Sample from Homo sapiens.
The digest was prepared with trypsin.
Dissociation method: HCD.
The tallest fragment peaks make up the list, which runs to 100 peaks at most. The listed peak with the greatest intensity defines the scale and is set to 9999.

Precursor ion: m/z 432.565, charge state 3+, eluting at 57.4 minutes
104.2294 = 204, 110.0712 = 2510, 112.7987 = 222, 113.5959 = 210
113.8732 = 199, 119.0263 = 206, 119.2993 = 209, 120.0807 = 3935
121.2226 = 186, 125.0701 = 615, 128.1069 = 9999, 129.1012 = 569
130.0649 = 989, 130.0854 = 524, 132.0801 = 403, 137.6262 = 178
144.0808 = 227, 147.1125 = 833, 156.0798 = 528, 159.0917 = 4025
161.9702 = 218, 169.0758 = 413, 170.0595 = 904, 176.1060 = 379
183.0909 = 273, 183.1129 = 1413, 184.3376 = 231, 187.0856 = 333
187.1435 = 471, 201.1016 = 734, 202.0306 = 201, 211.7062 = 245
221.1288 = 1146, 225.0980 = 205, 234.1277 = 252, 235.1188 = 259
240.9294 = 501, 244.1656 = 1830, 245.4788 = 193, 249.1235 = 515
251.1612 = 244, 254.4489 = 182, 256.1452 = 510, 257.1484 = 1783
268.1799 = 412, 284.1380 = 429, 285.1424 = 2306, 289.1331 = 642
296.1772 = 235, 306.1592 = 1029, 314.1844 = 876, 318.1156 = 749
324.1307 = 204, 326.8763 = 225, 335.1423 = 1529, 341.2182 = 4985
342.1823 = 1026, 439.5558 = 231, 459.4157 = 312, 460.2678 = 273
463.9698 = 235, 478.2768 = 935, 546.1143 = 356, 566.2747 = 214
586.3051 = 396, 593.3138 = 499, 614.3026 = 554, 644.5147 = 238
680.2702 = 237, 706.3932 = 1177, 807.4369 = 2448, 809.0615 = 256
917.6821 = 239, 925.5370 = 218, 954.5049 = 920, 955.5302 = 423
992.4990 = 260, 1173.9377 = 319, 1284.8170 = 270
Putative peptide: (+42.01)-LWFTLDHPPK
Match confidence: near certain, 99%
Matched intensity: 59%; Source protein: NADH-cytochrome b5 reductase 1 (CYB5R1, Q9UHQ9); Residues: 239-248; Protein's organism: Homo sapiens; Residues the ladder does not order: L1-W2, L5-D6
Explained peaks: 147.1125 y1 +K, 244.1656 y2 +P, 341.2182 y3 +P, 478.2768 y4 +H, 706.3932 y6 +LD, 807.4369 y7 +T, 954.5049 y8 +F, 342.1823 b2 +(+42.01)-LW, 129.1012 y1-H2O, 130.0854 y1-NH3, 460.2678 y4-H2O, 128.1069 a1, 314.1844 a2, 221.1288 int FT-CO, 235.1188 int HP, 249.1235 int FT, 110.0712 Imm-H, 120.0807 Imm-F, 159.0917 Imm-W